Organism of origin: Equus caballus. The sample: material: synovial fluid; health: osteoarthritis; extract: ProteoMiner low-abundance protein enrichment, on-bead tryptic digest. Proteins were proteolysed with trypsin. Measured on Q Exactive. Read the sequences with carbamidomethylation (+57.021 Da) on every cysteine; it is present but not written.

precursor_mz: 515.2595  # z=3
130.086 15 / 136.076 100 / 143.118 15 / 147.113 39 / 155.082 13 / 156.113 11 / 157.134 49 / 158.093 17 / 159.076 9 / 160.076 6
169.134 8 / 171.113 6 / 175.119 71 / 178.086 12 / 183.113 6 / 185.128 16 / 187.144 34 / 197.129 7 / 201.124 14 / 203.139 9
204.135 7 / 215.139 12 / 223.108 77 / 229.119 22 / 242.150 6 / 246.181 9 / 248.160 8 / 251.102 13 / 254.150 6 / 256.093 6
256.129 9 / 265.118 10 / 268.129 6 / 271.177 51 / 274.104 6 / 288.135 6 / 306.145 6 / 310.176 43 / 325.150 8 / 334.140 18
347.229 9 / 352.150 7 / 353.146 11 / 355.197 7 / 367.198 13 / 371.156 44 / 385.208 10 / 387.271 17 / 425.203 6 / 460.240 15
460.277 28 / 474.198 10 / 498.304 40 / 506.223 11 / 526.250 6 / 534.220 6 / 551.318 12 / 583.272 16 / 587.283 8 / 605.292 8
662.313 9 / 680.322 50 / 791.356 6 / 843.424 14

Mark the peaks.
y1 +K	147.113
y2 +Y	310.176
y3 +D	425.203
y4 +T	526.250
y5 +G	583.272
y6 +P	680.322
b2 +SY	251.102
b3 +T	352.150
y1-NH3	130.086
y6-H2O	662.313
y7-NH3	791.356
b3-H2O	334.140
b6-H2O	605.292
a2	223.108
internal GTD-H2O	256.093
internal PGT	256.129
internal GTD	274.104
internal PGTD	371.156
internal PGTDY	534.220
immonium Y	136.076

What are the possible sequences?
1. SYTITGLQPGTDYK (99%)

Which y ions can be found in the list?
y1, y2, y3, y4, y5 and y6.

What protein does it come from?
Fibronectin (FN1, Q28377), residues 1958 to 1971.